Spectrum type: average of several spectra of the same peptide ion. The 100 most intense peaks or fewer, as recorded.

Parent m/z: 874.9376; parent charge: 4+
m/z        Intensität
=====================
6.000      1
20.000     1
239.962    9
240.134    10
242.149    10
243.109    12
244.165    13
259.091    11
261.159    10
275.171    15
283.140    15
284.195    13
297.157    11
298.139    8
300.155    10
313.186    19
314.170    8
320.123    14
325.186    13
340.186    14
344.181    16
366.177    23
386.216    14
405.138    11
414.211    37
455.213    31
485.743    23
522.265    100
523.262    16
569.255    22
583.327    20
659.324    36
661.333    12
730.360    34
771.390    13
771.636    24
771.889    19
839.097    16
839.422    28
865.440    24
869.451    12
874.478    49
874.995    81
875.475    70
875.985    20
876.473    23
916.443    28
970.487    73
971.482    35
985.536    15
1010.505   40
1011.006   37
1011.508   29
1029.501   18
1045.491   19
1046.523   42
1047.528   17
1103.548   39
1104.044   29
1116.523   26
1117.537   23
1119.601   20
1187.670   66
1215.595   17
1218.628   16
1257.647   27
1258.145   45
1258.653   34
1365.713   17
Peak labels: 522.265: y4 | 659.324: y5 | 730.360: y6 | 916.443: y7 | 1045.491: y8 | 1116.523: y9 | 1215.595: y10 | 1010.505: y17++ | 1103.548: y19++ | 1258.145: y22++ | 839.097: y22+++ | 414.211: b4 | 386.216: a4 | 284.195: int(LVA) | 300.155: int(VAE) | 325.186: int(NPL) | 340.186: int(PLE) | 455.213: int(PLED) | 569.255: int(PLEDN) | 523.262: y4 isotope | 839.422: y22+++ isotope | 1011.006: y17++ isotope | 1011.508: y17++ 2nd isotope | 1104.044: y19++ isotope | 1117.537: y9 isotope | 1258.653: y22++ isotope
Call: AGVWPLEDNPLVN[Deamidated]APHIQSELVAEWAHPYSR 85%; alternatively AGVWPLEDN[Deamidated]PLVNAPHIQSELVAEWAHPYSR 5%
Monoisotopic mass: 3495.7212 Da
Cleavages seen: 11 of 30
Protein match: Glycine dehydrogenase (decarboxylating) (gcvP, P33195)

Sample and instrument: Species: Escherichia coli. Ions fragmented via HCD.